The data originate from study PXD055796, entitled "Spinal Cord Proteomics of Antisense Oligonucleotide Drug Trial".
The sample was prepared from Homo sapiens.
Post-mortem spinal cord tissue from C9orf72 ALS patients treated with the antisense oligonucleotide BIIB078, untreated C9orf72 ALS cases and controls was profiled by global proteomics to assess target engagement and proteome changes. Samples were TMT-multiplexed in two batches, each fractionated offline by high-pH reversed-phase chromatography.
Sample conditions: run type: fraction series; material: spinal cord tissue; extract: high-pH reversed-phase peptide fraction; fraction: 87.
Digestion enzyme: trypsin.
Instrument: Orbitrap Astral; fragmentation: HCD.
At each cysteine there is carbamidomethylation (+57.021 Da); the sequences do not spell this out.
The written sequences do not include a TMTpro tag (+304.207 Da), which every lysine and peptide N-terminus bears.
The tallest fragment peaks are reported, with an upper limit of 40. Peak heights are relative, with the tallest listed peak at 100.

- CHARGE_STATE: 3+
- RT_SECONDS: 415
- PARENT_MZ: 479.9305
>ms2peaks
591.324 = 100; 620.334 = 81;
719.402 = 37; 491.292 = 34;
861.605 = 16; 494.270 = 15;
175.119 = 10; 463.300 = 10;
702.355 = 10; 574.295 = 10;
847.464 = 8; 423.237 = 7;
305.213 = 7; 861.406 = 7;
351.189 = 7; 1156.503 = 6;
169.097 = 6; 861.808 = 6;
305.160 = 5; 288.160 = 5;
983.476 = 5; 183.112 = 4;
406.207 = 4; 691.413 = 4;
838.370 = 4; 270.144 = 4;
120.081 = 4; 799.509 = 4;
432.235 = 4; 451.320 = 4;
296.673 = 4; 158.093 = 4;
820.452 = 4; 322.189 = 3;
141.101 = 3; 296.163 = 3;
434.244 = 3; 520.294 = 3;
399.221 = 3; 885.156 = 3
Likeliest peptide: WEVQPATFR - firm, 99%
Mods: only the fixed ones
Elemental formula: C61[13C]7H101N15[15N]2O17
Cleavages seen: 8 of 8
Protein match: Biglycan (BGN, P21810)
Residues: 345-353
Species: Homo sapiens
Peak identities: 591.324 -> y5, 620.334 -> b2, 719.402 -> b3, 491.292 -> b1, 494.270 -> y4, 175.119 -> y1, 463.300 -> a1, 702.355 -> y6-17, 574.295 -> y5-17, 847.464 -> b4, 423.237 -> y3, 305.213 -> intact tag, 351.189 -> y6-18^2, 169.097 -> internal PA, 305.160 -> y2-17, 406.207 -> y3-17, 691.413 -> a3, 270.144 -> internal PAT, 120.081 -> immonium F, 158.093 -> y1-17, 322.189 -> y2, 141.101 -> internal PA-28, 296.163 -> y5^2